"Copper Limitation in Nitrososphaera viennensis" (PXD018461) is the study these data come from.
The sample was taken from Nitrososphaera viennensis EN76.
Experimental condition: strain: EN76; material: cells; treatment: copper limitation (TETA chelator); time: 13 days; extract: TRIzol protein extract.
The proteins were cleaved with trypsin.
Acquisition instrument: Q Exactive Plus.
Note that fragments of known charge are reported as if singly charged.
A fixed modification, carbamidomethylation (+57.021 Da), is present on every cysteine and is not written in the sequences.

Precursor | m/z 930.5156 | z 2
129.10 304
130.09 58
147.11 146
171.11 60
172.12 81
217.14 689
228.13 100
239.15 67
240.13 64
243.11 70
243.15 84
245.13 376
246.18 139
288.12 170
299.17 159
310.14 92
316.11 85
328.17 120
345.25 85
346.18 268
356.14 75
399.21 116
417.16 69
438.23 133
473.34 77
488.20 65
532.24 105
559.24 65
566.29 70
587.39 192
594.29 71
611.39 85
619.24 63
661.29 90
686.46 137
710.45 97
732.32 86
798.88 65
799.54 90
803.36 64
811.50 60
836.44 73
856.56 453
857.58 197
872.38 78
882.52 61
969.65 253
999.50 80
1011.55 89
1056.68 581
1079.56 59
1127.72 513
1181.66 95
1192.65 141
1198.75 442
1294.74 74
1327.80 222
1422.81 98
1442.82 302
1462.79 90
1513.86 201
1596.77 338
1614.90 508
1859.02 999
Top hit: MITADEAASIGLVNKVVK at M+1 (90%)
Modifications: none
Intensity explained: 74%
Precursor neutral mass: 1859.017 Da (M+1 peak)
Stretches of unproven order: M1-I2
Fragment annotation: y1-H2O 129.10; y1-NH3 130.09; y1 147.11; internal IG 171.11; a2 217.14; internal NK 243.15; b2 245.13; y2 246.18; internal TAD 288.12; internal ADE 316.11; b3-H2O 328.17; y3 345.25; b3 346.18; b4-H2O 399.21; internal TADE 417.16; y4 473.34; b5 532.24; y5 587.39; b6 661.29; y6 686.46; b7 732.32; y7 799.54; b8 803.36; y8 856.56; b9-H2O 872.38; y9 969.65; y10 1056.68; y11 1127.72; y12 1198.75; y13 1327.80; y14 1442.82; y15 1513.86; y16 1614.90; parent 1859.02